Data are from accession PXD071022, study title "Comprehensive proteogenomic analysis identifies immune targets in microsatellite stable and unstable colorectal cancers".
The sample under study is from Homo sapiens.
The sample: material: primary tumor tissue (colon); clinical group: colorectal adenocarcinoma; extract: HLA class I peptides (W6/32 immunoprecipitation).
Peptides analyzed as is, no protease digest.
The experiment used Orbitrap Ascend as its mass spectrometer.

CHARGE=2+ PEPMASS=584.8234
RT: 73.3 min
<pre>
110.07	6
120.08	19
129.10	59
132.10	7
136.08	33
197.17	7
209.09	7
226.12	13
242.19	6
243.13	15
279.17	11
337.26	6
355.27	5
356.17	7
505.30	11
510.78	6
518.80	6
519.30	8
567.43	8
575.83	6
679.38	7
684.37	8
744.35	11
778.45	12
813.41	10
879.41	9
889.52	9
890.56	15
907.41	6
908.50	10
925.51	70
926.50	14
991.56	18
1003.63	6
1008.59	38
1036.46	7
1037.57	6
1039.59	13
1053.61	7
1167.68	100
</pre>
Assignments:
132.10	y1 +L
679.38	y5
778.45	y6 +V
925.51	y7 +F
1053.61	y8 +K
908.50	b7
243.13	y2-H2O
518.80	y8-NH3^2
226.12	b2-H2O
120.08	imm. F
136.08	imm. Y
Rank 1: DKFVRVYEL
Probability: 99%
Mods: none | Formula: C55H85N13O15 | Theoretical neutral mass: 1167.6288 Da | Bonds covered: 6 of 8 | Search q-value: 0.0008 | Protein: Zinc finger protein 106 (ZNF106, Q9H2Y7) | Residues: 1759-1767 | Order not fixed by the main ion series: R5-Y7
Another precursor seems to contribute: KLIEKNYFL, 2+, precursor 584.34. Ions: b2 242.19, y2 279.17, b3 355.27, y5 684.37, y6 813.41, b7 889.52, y7 926.50, y8 1039.59